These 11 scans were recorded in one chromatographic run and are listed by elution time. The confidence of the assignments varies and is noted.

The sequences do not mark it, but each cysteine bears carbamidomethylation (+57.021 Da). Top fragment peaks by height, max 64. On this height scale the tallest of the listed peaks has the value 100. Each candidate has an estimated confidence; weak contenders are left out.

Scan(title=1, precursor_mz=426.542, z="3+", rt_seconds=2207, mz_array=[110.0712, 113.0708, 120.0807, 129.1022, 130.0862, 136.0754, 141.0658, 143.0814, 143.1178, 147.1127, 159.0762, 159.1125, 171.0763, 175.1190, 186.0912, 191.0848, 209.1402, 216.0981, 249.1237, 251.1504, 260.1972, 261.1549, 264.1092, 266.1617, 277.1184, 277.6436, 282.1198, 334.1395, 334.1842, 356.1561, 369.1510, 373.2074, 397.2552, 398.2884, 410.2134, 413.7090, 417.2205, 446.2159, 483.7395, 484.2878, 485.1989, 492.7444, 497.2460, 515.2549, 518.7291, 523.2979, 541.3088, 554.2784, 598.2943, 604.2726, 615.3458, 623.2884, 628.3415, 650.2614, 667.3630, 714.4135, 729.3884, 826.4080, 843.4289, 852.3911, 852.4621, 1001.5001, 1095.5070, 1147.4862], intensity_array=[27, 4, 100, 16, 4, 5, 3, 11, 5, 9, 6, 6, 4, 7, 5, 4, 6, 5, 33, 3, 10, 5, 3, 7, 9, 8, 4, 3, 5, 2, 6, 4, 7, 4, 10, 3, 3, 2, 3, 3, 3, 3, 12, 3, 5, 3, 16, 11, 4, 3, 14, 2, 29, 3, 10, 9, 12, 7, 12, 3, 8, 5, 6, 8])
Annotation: y2 +KL (260.1972), y3 +H (397.2552), y4 +S (484.2878), y5 +G (541.3088), y6 +S (628.3415), y7 +T (729.3884), y8 +N (843.4289), y10 +GT (1001.5001), b2 +FE (277.1184), b3 +G (334.1395), y5-H2O (523.2979), y8-NH3 (826.4080), y8-NH3^2+ (413.7090), y10-NH3^2+ (492.7444), a2 (249.1237), internal GT-H2O (141.0658), internal GT (159.0762), internal TN (216.0981), internal GSH-H2O (264.1092), internal HK (266.1617), internal GSH (282.1198), internal SGSH (369.1510), internal GSHK (410.2134), immonium H (110.0712), immonium F (120.0807)
Sequences that fit:
1. FEGTNTSGSHKL (0.99)
Mods: none; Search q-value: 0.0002; Peptide ends: one end was not made by the enzyme

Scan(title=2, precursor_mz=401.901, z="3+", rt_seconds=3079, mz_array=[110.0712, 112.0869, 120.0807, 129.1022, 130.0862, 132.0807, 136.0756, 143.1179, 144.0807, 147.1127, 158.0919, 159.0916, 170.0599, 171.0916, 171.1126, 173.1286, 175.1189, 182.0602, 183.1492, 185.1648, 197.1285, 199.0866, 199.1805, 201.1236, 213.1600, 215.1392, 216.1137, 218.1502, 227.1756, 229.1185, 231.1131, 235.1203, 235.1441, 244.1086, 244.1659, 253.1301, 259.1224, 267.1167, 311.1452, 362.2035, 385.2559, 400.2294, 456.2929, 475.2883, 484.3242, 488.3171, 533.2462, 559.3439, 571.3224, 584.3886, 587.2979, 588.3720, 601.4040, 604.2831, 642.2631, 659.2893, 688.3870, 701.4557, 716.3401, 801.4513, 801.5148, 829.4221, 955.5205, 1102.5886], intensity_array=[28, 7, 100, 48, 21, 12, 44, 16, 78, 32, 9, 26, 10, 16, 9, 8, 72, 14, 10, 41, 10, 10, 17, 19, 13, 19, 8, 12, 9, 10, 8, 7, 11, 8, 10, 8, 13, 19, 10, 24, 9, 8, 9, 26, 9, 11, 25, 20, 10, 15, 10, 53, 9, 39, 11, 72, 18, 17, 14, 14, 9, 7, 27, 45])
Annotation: y1 +K (147.1127), y2 +A (218.1502), y4 +GS (362.2035), y5 +I (475.2883), y6 +L (588.3720), y1-H2O (129.1022), y1-NH3 (130.0862), y2-NH3 (201.1236)
Sequences that fit:
1. SSLVNNLIGSAK as its M+1 isotope (0.70)
2. something else (0.30)

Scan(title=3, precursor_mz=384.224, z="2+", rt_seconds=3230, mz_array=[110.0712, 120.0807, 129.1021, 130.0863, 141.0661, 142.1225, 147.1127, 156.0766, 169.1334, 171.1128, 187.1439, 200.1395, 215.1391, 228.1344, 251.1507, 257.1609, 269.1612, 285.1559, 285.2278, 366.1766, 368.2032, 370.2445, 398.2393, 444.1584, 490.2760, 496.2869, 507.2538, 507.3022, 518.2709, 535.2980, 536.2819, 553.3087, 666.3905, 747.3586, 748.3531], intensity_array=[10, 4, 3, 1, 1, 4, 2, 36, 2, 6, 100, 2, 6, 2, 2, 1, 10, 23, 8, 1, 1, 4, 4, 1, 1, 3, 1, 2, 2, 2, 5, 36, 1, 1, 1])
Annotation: y1 +H (156.0766), y2 +L (269.1612), y4 +LN (496.2869), y5 +G (553.3087), y6 +I (666.3905), b2 +TI (215.1391), y2-H2O (251.1507), y3-NH3 (366.1766), y5-NH3 (536.2819), a2 (187.1439), internal IG (171.1128), internal LN-CO (200.1395), internal LN (228.1344), internal GLN (285.1559), internal IGLN (398.2393), immonium H (110.0712)
Sequences that fit:
1. TIGLNLH (0.99)
Mods: none; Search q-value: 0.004; Peptide ends: one end was not made by the enzyme

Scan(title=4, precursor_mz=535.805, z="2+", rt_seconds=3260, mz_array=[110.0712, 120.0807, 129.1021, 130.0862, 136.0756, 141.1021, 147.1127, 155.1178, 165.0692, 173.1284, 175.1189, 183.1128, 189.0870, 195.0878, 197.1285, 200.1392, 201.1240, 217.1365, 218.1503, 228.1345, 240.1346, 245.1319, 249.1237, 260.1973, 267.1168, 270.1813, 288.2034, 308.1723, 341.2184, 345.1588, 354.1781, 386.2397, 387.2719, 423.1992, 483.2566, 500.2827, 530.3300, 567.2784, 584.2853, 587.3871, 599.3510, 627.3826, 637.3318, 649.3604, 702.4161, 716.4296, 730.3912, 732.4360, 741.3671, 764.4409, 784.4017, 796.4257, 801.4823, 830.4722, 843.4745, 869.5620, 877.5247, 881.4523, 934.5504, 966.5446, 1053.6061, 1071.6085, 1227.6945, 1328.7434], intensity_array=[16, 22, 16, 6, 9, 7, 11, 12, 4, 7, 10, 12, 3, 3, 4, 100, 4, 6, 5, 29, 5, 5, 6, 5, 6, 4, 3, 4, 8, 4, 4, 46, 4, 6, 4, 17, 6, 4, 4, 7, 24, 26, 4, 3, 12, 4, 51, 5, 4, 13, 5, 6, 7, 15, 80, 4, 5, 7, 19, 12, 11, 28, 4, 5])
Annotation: y1 +K (147.1127), y2 +A (218.1503), y4 +PA (386.2397), y5 +N (500.2827), y6 +V (599.3510), y7 +M (730.3912), y8 +I (843.4745), b2 +NI (228.1345), b3 +I (341.2184), y1-H2O (129.1021), y1-NH3 (130.0862), y2-NH3 (201.1240), y5-NH3 (483.2566), a2 (200.1392), internal IM-CO (217.1365), internal PAA (240.1346), internal IM (245.1319), internal MVN (345.1588), internal NPAA (354.1781)
Sequences that fit:
1. NIIMVNPAAK (0.99)
Mods: none; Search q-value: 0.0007; Peptide ends: one end was not made by the enzyme

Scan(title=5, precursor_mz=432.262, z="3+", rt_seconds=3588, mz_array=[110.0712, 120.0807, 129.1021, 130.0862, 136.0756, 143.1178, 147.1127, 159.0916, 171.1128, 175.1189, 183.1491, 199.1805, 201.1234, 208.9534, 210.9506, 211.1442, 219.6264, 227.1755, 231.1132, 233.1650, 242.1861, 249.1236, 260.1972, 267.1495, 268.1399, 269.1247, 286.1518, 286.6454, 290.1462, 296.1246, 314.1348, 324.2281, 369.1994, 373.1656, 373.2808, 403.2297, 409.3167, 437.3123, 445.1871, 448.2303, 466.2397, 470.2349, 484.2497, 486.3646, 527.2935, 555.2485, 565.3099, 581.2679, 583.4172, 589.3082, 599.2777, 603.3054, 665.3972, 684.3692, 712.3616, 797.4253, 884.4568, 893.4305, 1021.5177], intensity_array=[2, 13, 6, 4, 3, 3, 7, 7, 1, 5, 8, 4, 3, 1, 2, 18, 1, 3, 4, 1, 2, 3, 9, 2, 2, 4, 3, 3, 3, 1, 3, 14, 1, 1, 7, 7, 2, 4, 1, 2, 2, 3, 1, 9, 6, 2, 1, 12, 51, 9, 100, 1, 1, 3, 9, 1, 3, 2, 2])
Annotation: y1 +K (147.1127), y2 +L (260.1972), y3 +I (373.2808), y4 +L (486.3646), y5 +P (583.4172), b2 +ER (286.1518), b4 +PT (484.2497), b5 +D (599.2777), b6 +I (712.3616), y1-H2O (129.1021), y1-NH3 (130.0862), y2-H2O (242.1861), b2-H2O (268.1399), b2-NH3 (269.1247), b4-H2O (466.2397), b5-H2O (581.2679), a6 (684.3692), internal IP-CO (183.1491), internal LI-CO (199.1805), internal IP (211.1442), internal LI (227.1755), internal PTD-H2O (296.1246), internal PTD (314.1348), internal IPL (324.2281), internal IPLI (437.3123), internal RPTD (470.2349)
Sequences that fit:
1. ERPTDIPLILK (0.99)
Mods: none; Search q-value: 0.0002; Peptide ends: one end was not made by the enzyme

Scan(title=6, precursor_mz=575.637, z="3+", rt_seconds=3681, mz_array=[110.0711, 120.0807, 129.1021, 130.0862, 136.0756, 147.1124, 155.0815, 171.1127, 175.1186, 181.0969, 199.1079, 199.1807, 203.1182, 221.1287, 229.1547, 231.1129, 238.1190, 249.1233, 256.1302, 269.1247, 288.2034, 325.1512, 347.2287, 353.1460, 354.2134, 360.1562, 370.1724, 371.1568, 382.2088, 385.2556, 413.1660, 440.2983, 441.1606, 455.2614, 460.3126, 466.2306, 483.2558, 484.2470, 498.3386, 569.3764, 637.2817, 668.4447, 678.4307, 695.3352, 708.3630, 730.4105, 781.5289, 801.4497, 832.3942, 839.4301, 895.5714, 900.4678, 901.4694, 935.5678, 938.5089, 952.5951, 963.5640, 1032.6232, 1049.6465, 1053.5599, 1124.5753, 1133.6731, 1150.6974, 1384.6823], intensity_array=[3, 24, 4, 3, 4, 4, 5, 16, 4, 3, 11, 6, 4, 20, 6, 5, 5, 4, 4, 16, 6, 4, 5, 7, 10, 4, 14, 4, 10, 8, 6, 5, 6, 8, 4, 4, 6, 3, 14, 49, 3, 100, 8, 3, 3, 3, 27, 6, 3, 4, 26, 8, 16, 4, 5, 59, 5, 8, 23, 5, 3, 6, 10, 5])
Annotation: y1 +R (175.1186), y2 +I (288.2034), y6 (730.4105), y7 +A (801.4497), y8 +H (938.5089), y10 +DA (1124.5753), y12 +PY (1384.6823), a2 (199.1807), immonium H (110.0711), immonium Y (136.0756)
Sequences that fit:
1. IINPYDAHALEEAIR (0.80)
2. something else (0.20)

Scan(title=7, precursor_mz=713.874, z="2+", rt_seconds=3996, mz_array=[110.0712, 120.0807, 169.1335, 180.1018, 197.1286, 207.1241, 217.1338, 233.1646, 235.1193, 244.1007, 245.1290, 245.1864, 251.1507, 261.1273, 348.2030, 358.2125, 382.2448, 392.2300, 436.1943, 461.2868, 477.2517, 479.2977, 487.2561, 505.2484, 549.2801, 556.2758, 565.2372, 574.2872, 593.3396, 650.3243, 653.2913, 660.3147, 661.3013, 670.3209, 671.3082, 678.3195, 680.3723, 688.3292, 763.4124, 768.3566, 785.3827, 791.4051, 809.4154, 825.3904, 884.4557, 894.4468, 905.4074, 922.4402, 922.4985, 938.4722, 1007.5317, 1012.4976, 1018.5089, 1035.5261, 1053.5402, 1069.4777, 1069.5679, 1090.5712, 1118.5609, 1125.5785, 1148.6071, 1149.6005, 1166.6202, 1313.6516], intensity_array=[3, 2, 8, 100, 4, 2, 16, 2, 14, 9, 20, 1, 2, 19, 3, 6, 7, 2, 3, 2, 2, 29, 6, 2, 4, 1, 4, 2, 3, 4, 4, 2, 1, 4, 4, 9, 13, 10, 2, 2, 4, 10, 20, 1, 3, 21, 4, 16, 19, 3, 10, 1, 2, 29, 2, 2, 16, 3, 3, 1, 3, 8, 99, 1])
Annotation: y2 +LL (245.1864), y3 +H (382.2448), y4 +P (479.2977), y5 +N (593.3396), y6 +S (680.3723), y7 +E (809.4154), y8 +I (922.4985), y9 +F (1069.5679), y10 +P (1166.6202), y11 +M(ox) (1313.6516), b2 +LM(ox) (261.1273), b4 +PF (505.2484), y4-H2O (461.2868), y7-H2O (791.4051), y10-H2O (1148.6071), y10-NH3 (1149.6005), b2-CH4SO (197.1286), b8-CH4SO (884.4557), b10-CH4SO (1118.5609), a4 (477.2517), internal PH-CO (207.1241), internal PF-CO (217.1338), internal PH (235.1193), internal PF (245.1290), internal HL (251.1507), internal PHL (348.2030), internal PFI (358.2125), internal SNPH (436.1943), internal PFIE (487.2561), internal PFIES (574.2872), internal PFIESN (688.3292), immonium H (110.0712), immonium F (120.0807)
Sequences that fit:
1. LM(ox)PFIESNPHLL (0.99)
Mods: oxidation on M2; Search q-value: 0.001; Peptide ends: one end was not made by the enzyme

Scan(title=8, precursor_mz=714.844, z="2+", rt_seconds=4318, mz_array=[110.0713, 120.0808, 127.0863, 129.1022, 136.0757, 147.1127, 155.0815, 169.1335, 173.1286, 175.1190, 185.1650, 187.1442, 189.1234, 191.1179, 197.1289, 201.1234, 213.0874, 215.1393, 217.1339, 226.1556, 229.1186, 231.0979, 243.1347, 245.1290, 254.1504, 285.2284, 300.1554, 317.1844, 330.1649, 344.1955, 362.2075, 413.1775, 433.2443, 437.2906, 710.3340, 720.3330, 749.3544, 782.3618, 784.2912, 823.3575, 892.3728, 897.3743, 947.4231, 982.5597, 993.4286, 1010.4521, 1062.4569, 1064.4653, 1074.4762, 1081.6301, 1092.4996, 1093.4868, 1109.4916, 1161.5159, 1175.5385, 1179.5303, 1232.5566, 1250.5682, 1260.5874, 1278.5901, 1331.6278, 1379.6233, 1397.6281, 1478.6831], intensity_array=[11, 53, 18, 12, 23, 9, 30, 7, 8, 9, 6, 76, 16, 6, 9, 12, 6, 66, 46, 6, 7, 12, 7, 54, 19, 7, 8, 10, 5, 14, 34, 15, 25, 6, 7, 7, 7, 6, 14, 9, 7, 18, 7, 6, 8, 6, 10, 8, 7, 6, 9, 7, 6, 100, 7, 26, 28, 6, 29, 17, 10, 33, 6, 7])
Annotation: y7 (947.4231), y8 +D (1062.4569), y9 +L (1175.5385), b2 +GP (155.0815), b3 +V (254.1504), a2 (127.0863), a3 (226.1556), immonium H (110.0713), immonium F (120.0808)
Sequences that fit:
1. GPVLDWTDHELF (0.65)
2. something else (0.35)

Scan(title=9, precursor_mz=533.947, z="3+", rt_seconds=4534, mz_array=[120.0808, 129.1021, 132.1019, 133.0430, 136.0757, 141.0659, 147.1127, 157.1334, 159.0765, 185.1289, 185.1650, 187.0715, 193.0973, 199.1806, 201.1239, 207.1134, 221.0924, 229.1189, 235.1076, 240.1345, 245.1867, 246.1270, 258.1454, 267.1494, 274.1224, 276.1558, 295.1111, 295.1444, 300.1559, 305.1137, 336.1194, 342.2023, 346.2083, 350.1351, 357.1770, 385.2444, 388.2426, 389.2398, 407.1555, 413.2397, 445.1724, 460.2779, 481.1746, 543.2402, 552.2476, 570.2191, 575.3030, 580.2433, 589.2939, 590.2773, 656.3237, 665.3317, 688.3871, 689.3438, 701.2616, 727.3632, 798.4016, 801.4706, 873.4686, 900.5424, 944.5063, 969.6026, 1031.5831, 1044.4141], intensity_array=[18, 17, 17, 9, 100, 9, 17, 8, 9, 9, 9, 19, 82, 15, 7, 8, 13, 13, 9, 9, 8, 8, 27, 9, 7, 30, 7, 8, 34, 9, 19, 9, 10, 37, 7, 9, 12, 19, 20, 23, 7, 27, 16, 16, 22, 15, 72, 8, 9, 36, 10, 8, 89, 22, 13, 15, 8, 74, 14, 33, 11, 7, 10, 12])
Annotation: y1 +K (147.1127), y3 +AQ (346.2083), y5 +EN(deam) (590.2773), y6 +V (689.3438), y8 +AL (873.4686), y9 +A (944.5063), b2 +AD (187.0715), b4 +GL (357.1770), b6 +DA (543.2402), b7 +L (656.3237), b8 +A (727.3632), b9 +A (798.4016), y1-H2O (129.1021), y2-NH3 (258.1454), a2 (159.0765)
Sequences that fit:
1. ADGLDALAALVEN(deam)AQK (0.75)
2. ADGLDALAALVENAQ(deam)K (0.20)
The doubt is over which residue is modified.

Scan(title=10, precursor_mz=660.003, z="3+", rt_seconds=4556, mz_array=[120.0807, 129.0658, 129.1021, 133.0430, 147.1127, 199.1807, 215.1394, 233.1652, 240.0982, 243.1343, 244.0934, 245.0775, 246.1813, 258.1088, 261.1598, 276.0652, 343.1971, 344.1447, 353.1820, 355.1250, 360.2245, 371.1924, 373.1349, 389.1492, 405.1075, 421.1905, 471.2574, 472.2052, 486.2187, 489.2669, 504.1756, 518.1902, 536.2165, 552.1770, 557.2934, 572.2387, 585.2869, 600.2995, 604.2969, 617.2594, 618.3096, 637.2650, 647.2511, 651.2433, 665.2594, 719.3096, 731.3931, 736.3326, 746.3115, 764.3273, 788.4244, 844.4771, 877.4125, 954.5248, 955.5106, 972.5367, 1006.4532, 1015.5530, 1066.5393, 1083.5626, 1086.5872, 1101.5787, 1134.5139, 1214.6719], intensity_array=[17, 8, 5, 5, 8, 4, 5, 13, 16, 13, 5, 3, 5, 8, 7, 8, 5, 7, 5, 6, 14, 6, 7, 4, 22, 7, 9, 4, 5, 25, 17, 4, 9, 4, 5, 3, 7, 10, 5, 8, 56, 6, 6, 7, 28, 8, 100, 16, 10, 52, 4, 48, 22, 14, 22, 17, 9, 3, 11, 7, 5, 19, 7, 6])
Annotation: y1 +K (147.1127), y2 +V (246.1813), y3 +N (360.2245), y4 +E (489.2669), y5 +E (618.3096), y6 +L (731.3931), y7 +L (844.4771), y8 +Q (972.5367), y9 +E (1101.5787), y10 +I (1214.6719), b2 +FL (261.1598), b3 +C (421.1905), b4 +D (536.2165), b5 +E (665.2594), b6 +V (764.3273), b7 +I (877.4125), b8 +E (1006.4532), b9 +Q (1134.5139), y1-H2O (129.1021), y3-NH3 (343.1971), y4-H2O (471.2574), y5-H2O (600.2995), y8-H2O (954.5248), y8-NH3 (955.5106), y9-H2O (1083.5626), b5-H2O (647.2511), b6-H2O (746.3115), a2 (233.1652), a5 (637.2650), a6 (736.3326), internal IE-CO (215.1394), internal EQ-H2O (240.0982), internal IE (243.1343), internal EN (244.0934), internal DE (245.0775), internal EQ (258.1088), internal CD (276.0652), internal DEV (344.1447), internal IEQ-H2O (353.1820), internal EEN-H2O (355.1250), internal IEQ (371.1924), internal EEN (373.1349), internal LCD (389.1492), internal CDE (405.1075), internal EENV (472.2052), internal LEEN (486.2187), internal CDEV (504.1756), internal LCDE (518.1902), immonium F (120.0807), immonium C(cam) (133.0430)
Sequences that fit:
1. FLCDEVIEQLLEENVK (0.99)
Mods: only the fixed ones; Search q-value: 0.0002; Peptide ends: one end was not made by the enzyme

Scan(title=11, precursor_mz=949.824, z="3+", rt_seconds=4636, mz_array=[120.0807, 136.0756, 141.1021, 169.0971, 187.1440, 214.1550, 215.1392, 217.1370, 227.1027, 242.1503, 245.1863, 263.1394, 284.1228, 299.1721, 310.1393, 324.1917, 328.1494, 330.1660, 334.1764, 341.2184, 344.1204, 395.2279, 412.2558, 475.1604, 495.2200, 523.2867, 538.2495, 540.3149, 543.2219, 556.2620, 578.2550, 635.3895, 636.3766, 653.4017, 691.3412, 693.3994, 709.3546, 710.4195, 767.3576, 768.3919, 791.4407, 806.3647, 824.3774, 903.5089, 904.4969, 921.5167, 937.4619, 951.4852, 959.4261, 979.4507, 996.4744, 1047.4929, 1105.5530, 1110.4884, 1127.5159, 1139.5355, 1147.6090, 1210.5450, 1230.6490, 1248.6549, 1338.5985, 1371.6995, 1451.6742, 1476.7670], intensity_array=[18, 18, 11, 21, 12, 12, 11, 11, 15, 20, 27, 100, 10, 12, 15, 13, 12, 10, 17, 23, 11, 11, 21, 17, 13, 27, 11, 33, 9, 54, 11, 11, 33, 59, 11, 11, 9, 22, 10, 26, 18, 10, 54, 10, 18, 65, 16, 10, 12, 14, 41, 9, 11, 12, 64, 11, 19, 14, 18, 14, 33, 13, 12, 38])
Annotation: y2 +LL (245.1863), y14 (1371.6995), b2 +QL (242.1503), b3 +V (341.2184), b4 +A (412.2558), b5 +Q (540.3149), b6 +I (653.4017), b7 +G (710.4195), b9 +PN (921.5167), b11 +PE (1147.6090), b12 +T (1248.6549), b14 +LD (1476.7670), b3-NH3 (324.1917), b4-NH3 (395.2279), b5-NH3 (523.2867), b6-H2O (635.3895), b6-NH3 (636.3766), b7-NH3 (693.3994), b9-H2O (903.5089), b9-NH3 (904.4969), b12-H2O (1230.6490), a2 (214.1550), internal DPA (284.1228), internal VAQ (299.1721), internal PET-H2O (310.1393), internal PET (328.1494), internal TLD (330.1660), internal DGGN (344.1204), internal PETLD (556.2620)
Sequences that fit:
1. QLVAQIGPNPETLDPALNSAVDGGNMLL (0.90)
Mods: none; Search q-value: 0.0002; Peptide ends: one end was not made by the enzyme

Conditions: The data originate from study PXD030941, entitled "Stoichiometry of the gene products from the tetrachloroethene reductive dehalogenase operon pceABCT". The digesting enzyme was trypsin. Spectra from Orbitrap Exploris 480.